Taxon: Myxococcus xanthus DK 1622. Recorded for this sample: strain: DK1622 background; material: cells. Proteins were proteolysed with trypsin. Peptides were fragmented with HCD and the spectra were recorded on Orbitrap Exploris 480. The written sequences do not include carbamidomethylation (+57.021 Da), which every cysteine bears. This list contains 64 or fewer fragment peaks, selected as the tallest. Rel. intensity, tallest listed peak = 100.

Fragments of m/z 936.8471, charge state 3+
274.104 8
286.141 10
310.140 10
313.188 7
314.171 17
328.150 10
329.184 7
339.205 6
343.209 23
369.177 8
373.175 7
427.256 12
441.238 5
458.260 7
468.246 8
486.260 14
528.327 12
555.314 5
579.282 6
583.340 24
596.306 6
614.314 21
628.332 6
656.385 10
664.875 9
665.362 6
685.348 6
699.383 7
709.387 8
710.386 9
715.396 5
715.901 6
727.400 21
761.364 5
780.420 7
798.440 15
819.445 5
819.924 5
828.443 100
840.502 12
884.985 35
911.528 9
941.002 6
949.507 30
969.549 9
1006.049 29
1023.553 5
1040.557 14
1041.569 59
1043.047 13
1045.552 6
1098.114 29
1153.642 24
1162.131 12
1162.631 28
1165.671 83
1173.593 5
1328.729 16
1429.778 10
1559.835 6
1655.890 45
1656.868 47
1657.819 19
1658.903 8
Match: VGESLQIALELPETYPVEALQGKPAR [very strong, 99%]
Modifications: none; Molecular formula: C126H206N32O40; Calculated mass: 2807.5069 Da; Cleavages seen: 17 of 25; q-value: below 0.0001; Protein match: Trigger factor (MXAN_6153, Q1CZ89); Position in protein: 167-192; Taxon: Myxococcus xanthus; Order not shown by the fragments: V1-E3, P12-E13, P16-V17, A19-L20, G22-K23, P24-R26
Marked peaks: int. GES 274.104, b3 286.141, int. PET-H2O 310.140, int. QIA 313.188, int. ALE 314.171, int. PET 328.150, int. SLQ 329.184, y3 343.209, b4 373.175, int. IALE 427.256, int. LPET 441.238, a5 458.260, b5-H2O 468.246, b5 486.260, y5 528.327, y11(2+) 583.340, b6-H2O 596.306, b6 614.314, y6 656.385, y12(2+) 664.875, b7-H2O 709.387, y13(2+) 715.396, y13(2+) isotope 715.901, b7 727.400, b8-H2O 780.420, b8 798.440, y15-H2O(2+) 819.445, y15-NH3(2+) 819.924, y15(2+) 828.443, y8 840.502, y16(2+) 884.985, b9 911.528, y17-NH3(2+) 941.002, y17(2+) 949.507, y9 969.549, y18(2+) 1006.049, b10-NH3 1023.553, b10 1040.557, y19(2+) 1041.569, y20(2+) 1098.114, b11 1153.642, y21(2+) 1162.131, y21(2+) isotope 1162.631, y11 1165.671, y12 1328.729, y13 1429.778, y15 1655.890